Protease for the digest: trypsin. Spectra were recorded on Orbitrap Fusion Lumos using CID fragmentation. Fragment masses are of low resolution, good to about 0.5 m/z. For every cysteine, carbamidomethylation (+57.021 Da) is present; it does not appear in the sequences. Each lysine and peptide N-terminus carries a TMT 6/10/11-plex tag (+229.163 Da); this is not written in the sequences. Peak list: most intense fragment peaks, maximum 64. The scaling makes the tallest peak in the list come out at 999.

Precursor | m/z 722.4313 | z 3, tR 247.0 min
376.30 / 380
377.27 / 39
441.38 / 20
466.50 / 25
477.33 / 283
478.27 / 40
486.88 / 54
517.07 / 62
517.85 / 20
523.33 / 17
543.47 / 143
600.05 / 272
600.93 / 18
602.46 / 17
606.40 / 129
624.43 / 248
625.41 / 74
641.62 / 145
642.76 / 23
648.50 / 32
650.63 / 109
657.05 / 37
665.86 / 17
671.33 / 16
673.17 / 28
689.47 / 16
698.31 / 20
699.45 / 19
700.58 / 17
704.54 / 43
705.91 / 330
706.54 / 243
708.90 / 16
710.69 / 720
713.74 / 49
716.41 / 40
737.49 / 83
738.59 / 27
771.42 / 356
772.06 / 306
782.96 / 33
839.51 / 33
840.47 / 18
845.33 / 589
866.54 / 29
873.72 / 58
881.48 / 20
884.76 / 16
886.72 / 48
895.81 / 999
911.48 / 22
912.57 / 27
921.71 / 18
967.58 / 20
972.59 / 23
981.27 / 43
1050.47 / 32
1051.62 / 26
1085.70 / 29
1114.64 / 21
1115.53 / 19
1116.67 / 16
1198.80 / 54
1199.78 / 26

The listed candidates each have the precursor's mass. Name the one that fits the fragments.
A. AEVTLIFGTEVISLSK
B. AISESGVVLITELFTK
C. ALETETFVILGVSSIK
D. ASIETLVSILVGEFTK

The answer is B. b and y ions matched to peaks: 1 for A, 10 for B, 4 for C and 4 for D.

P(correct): 99%
Matched peaks: 895.81 b15(2+), 845.33 b14(2+), 376.30 y1, 771.42 b13(2+), 705.91 b12-H2O(2+), 477.33 y2, 600.05 b10(2+), 624.43 y3, 641.62 b11-H2O(2+), 543.47 b9(2+), 606.40 y3-H2O, 650.63 b11(2+), 737.49 y4, 625.41 y3+i, 486.88 b8(2+), 1198.80 b10, 478.27 y2+i, 377.27 y1+i, 1085.70 b9, 866.54 y5, 738.59 y4+i, 1199.78 b10+i, 972.59 b8, 967.58 y6